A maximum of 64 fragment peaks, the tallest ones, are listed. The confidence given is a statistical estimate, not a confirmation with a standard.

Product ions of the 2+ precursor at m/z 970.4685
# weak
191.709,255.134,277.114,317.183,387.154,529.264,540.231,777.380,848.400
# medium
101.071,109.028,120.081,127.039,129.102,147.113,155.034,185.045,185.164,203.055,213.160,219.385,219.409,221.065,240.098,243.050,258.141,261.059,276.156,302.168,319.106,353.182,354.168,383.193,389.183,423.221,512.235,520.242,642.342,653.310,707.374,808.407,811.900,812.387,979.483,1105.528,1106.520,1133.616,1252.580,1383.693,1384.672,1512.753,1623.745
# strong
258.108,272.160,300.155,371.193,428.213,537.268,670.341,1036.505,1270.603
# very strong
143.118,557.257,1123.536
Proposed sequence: [Carbamidomethyl]-LEQELFSGGNTGINFEK
Probability: 0.40
Other possibilities: LE[Carbamidomethyl]QELFSGGNTGINFEK - 0.25; something else - 0.35
The peaks do not settle the modification site.
Neutral mass: 1938.922 Da
Identified fragments (best match): 101.071 is immonium Q, 120.081 is immonium F, 129.102 is y1-H2O, 143.118 is a1, 147.113 is y1, 240.098 is int. EQ-H2O, 258.108 is int. EQ, 258.141 is y2-H2O, 272.160 is a2, 276.156 is y2, 300.155 is b2, 353.182 is int. QEL-H2O, 371.193 is int. QEL, 387.154 is int. EQE, 423.221 is y3, 428.213 is b3, 520.242 is y4-NH3, 529.264 is a4, 537.268 is y4, 540.231 is b4-NH3, 557.257 is b4, 642.342 is a5, 653.310 is b5-NH3, 670.341 is b5, 707.374 is y6, 811.900 is y15-H2O++, 812.387 is y15-NH3++, 979.483 is y9, 1036.505 is y10, 1105.528 is y11-H2O, 1106.520 is y11-NH3, 1123.536 is y11, 1252.580 is y12-H2O, 1270.603 is y12, 1383.693 is y13, 1623.745 is y15-NH3

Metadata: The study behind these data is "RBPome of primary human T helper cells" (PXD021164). The sample analysed here came from Homo sapiens. Sample details: material: induced regulatory CD4+ T cells; treatment: UV crosslinking; extract: oligo-dT RNA interactome capture eluate, RNase treated. Peptides were generated by digestion with trypsin. Data were collected with HCD fragmentation on Q Exactive HF.